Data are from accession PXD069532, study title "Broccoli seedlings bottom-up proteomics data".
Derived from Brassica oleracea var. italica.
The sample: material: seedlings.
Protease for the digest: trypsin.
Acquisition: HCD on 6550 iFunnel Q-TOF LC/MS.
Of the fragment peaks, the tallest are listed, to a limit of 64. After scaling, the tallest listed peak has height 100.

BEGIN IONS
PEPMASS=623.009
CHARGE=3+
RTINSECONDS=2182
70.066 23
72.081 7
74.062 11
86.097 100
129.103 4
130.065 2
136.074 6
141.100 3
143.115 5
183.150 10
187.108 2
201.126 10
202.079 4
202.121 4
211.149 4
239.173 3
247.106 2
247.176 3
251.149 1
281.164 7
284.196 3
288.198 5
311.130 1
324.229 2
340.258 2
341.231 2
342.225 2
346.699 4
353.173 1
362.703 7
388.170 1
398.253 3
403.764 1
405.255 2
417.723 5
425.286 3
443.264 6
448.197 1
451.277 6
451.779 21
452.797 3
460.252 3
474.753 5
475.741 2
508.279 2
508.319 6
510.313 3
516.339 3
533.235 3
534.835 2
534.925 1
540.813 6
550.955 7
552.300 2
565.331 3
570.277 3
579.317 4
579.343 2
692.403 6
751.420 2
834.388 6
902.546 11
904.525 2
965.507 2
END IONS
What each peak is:
m/z 288.198: y2 +IR
m/z 579.317: y4 +QY
m/z 692.403: y5 +L
m/z 902.546: y7 +PI
m/z 451.779: y7²⁺
m/z 508.319: y8²⁺ +L
m/z 201.126: b2 +VT
m/z 965.507: b9
m/z 443.264: y7-NH3²⁺
m/z 570.277: b6-H2O
m/z 834.388: b8-H2O
m/z 187.108: internal SV
m/z 324.229: internal LPI
m/z 70.066: imm(P)
m/z 72.081: imm(V)
m/z 86.097: imm(L/I)
m/z 136.074: imm(Y)
Proposed sequence: VTSVNSYTLPILQYIR - 85%
Mods: none
Chemical formula: C86H139N21O25
Theoretical neutral mass: 1866.0251 Da
Explained intensity: 58%
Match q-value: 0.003
From protein: 11S globulin (BOLC1T01059H, A0A3P6F8X0)
Organism: Brassica oleracea
Observed mass: 1866.005 Da